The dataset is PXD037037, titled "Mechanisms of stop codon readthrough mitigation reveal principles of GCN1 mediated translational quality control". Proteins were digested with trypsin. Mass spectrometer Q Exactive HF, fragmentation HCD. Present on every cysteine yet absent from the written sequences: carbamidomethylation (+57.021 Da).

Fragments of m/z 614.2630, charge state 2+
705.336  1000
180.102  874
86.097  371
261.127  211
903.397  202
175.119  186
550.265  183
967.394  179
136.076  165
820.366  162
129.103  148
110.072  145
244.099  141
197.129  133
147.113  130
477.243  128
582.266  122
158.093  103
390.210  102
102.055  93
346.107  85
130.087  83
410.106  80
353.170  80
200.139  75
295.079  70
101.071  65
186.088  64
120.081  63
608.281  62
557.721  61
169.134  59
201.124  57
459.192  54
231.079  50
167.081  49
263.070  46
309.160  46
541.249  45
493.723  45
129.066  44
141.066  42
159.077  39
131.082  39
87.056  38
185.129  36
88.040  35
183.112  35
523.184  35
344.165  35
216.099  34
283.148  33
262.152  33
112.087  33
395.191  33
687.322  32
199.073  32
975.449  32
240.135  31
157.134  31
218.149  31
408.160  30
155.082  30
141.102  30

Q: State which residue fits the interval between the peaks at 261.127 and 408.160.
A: The gap amounts to 147.033; the matching residue is methionine (M) with oxidation at residue mass 147.035.

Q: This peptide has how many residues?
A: The peptide is 11 residues long.

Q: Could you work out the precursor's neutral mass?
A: 1226.511 Da, found by subtracting 1.00728 from the m/z and multiplying the difference by 2.

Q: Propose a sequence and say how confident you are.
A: LM(+15.99)M(+15.99)DPMSGASR
How sure: 99%

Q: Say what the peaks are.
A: y7 705.336, imm. L/I 86.097, b2 261.127, y9-CH4SO 903.397, y1 175.119, y9 967.394, y8 820.366, b2-CH4SO 197.129, y5 477.243, p-CH4SO^2 582.266, y1-NH3 158.093, y4 390.210, internal M(+15.99)M(+15.99)D 410.106, y7^2 353.170, internal M(+15.99)M(+15.99) 295.079, internal GA-CO 101.071, y6 608.281, y10^2 557.721, b4-CH4SO 459.192, internal M(+15.99)D 263.070, internal GA 129.066, internal AS-H2O 141.066, internal AS 159.077, internal AS-CO 131.082, imm. D 88.040, y7-H2O^2 344.165, internal SGA 216.099, y2 262.152, imm. R-NH3 112.087, y7-H2O 687.322, b3 408.160